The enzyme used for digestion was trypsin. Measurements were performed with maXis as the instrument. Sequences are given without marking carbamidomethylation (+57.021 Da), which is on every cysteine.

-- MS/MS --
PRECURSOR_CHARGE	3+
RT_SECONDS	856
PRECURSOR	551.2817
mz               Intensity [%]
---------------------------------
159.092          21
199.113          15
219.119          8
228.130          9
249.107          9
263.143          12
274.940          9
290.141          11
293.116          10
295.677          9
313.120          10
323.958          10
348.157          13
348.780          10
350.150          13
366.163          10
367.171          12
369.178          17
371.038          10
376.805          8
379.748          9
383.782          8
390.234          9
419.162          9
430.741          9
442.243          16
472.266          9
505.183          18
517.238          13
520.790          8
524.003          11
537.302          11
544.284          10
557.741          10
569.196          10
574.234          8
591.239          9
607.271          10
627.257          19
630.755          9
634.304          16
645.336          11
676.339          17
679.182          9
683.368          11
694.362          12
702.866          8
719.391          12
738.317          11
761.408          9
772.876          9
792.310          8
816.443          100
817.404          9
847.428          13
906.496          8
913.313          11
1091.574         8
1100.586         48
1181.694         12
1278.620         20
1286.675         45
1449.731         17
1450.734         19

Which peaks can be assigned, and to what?
390.234 [y3 +KDK], 295.677 [y5^2+ +SL], 719.391 [y6 +E], 816.443 [y7 +P], 1100.586 [y10 +ANV], 1286.675 [y11 +W], 1449.731 [y12 +Y], 366.163 [b3 +TTY], 348.157 [b3-18], 159.092 [imm. W], 1450.734 [y12 isotope]

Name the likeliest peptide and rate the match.
TTYWANVPESLKDK
Match confidence: 0.99

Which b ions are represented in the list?
b3.

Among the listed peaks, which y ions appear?
y3, y5, y6, y7, y10, y11 and y12.

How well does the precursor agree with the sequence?
Theory gives m/z 551.2824; the error is then -1.2 ppm.

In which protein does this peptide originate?
Flagellin B2 (flaB2, P13077), residues 178 to 191; it is shared, with other genes numbering 2.